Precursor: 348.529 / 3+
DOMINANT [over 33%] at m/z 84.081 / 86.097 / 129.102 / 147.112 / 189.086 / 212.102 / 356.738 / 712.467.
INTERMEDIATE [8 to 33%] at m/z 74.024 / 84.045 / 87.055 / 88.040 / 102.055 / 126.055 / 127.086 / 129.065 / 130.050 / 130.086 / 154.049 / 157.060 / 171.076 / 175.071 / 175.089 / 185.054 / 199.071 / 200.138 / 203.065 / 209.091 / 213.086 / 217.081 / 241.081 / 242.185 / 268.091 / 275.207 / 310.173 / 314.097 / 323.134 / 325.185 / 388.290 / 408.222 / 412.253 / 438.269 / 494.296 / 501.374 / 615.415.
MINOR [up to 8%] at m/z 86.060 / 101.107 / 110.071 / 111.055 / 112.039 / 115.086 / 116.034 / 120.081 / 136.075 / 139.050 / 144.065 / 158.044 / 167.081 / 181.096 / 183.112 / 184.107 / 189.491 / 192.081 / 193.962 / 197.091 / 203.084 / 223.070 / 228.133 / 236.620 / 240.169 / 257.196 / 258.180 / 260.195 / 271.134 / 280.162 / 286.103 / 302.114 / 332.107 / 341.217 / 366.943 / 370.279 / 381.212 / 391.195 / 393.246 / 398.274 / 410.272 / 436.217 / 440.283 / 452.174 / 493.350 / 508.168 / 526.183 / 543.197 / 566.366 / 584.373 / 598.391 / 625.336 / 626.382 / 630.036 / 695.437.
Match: N[Deamidated]SEPNILKK
Chance of being right: 99%
Competing matches: none found
Modified residues: deamidation on N1
Formula: C45H78N12O16
Monoisotopic mass: 1042.5659 Da
Peaks accounted for:
| m/z | ion |
|---|---|
| 84.045 | imm E-H2O |
| 84.081 | imm K-NH3 |
| 86.097 | imm L/I |
| 87.055 | imm N |
| 88.040 | a1 |
| 101.107 | imm K |
| 102.055 | imm E |
| 129.102 | y1-H2O |
| 130.086 | y1-NH3 |
| 147.112 | y1 |
| 175.071 | a2 |
| 185.054 | b2-H2O |
| 203.065 | b2 |
| 257.196 | y2-H2O |
| 258.180 | y2-NH3 |
| 275.207 | y2 |
| 314.097 | b3-H2O |
| 325.185 | int PNI |
| 332.107 | b3 |
| 341.217 | int NIL |
| 356.738 | y6^2 |
| 370.279 | y3-H2O |
| 388.290 | y3 |
| 412.253 | y7-H2O^2 |
| 438.269 | int PNIL |
| 501.374 | y4 |
| 543.197 | b5 |
| 566.366 | int PNILK |
| 598.391 | y5-NH3 |
| 615.415 | y5 |
| 695.437 | y6-NH3 |
| 712.467 | y6 |

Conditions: Species sampled: Xenopus tropicalis. Experimental condition: material: whole embryo lysate, soluble fraction; genotype: mink1 crispant; treatment: Cas9 with mink1 sgRNA injection; time: stage 11.5. The experiment used LTQ Orbitrap Elite as its mass spectrometer.